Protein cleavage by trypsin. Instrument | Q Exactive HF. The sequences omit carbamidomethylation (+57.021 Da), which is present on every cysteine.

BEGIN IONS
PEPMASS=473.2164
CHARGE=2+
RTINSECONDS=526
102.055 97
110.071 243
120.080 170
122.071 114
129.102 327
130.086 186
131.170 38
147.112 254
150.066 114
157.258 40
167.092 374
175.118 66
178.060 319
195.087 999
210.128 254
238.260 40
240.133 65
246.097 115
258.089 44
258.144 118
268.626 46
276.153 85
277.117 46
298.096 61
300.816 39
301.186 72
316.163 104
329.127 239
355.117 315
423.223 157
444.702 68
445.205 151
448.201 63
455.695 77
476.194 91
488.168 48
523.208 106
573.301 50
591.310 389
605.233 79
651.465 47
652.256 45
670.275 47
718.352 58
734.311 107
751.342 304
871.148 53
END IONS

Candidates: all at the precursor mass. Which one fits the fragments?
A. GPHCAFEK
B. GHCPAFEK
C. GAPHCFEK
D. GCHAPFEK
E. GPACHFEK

B = GHCPAFEK.

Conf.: very high
Annotated peaks:
* 147.11 = y1
* 276.15 = y2
* 423.22 = y3
* 591.31 = y5
* 751.34 = y6
* 444.70 = y7(2+)
* 195.09 = b2
* 355.12 = b3
* 523.21 = b5
* 670.28 = b6
* 129.10 = y1-H2O
* 130.09 = y1-NH3
* 258.14 = y2-H2O
* 573.30 = y5-H2O
* 734.31 = y6-NH3
* 652.26 = b6-H2O
* 167.09 = a2
* 258.09 = internal CP
* 277.12 = internal FE
* 298.10 = internal HC
* 316.16 = internal PAF
* 329.13 = internal CPA
* 445.21 = internal PAFE
* 476.19 = internal CPAF
* 102.06 = immonium E
* 110.07 = immonium H
* 120.08 = immonium F